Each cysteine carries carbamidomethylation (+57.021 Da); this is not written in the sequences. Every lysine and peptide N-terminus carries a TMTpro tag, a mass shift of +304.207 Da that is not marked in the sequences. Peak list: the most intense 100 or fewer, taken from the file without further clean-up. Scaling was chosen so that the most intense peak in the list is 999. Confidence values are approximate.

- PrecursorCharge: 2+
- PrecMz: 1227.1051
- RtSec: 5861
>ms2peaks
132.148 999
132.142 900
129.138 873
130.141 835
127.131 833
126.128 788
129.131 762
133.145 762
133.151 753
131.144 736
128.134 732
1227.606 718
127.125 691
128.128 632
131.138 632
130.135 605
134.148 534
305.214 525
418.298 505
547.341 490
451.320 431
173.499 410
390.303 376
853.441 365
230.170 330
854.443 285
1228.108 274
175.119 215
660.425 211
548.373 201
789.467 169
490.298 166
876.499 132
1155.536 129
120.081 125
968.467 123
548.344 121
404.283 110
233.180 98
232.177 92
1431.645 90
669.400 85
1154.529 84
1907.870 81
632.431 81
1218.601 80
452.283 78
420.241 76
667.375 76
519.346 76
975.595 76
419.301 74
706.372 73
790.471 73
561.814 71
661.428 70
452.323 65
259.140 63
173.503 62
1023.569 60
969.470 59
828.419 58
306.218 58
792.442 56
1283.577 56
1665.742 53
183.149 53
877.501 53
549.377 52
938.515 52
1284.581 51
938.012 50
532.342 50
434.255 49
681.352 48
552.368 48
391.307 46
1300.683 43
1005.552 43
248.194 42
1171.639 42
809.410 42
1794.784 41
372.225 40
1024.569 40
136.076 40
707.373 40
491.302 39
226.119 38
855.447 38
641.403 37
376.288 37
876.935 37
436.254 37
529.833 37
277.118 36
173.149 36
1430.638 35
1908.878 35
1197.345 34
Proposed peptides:
* IEIESFFEGEDFSETLTR, probability 0.99
Modified residues: only the fixed ones; Formula: C104[13C]7H166N22[15N]2O38; Mass error: -0.6 ppm; Matched intensity: 79%; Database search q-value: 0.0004; Protein's organism: Rattus norvegicus
Peak annotations: 120.081 is F immonium; 126.128 is reporter ion; 127.125 is reporter ion; 127.131 is reporter ion; 128.128 is reporter ion; 128.134 is reporter ion; 129.131 is reporter ion; 129.138 is reporter ion; 130.135 is reporter ion; 130.141 is reporter ion; 131.138 is reporter ion; 131.144 is reporter ion; 132.142 is reporter ion; 132.148 is reporter ion; 133.145 is reporter ion; 133.151 is reporter ion; 134.148 is reporter ion; 175.119 is y1; 259.140 is y2-NH3; 277.118 is int FE; 305.214 is whole tag; 306.218 is whole tag 13C; 372.225 is y3-NH3; 390.303 is a1; 391.307 is a1 13C; 418.298 is b1; 419.301 is b1 13C; 490.298 is y4; 491.302 is y4 13C; 519.346 is a2; 547.341 is b2; 548.344 is b2 13C; 632.431 is a3; 660.425 is b3; 661.428 is b3 13C; 706.372 is y6; 707.373 is y6 13C; 789.467 is b4; 790.471 is b4 13C; 853.441 is y7; 854.443 is y7 13C; 855.447 is y7 13C2; 876.499 is b5; 877.501 is b5 13C; 968.467 is y8; 969.470 is y8 13C; 1005.552 is b6-H2O; 1023.569 is b6; 1024.569 is b6 13C; 1154.529 is y10; 1218.601 is precursor-NH3^2+; 1283.577 is y11; 1284.581 is y11 13C; 1430.638 is y12

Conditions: The sample was obtained from Rattus norvegicus. Conditions of this sample: material: whole brain. The proteins underwent trypsin digestion. Instrument: Orbitrap Fusion; fragmentation: HCD.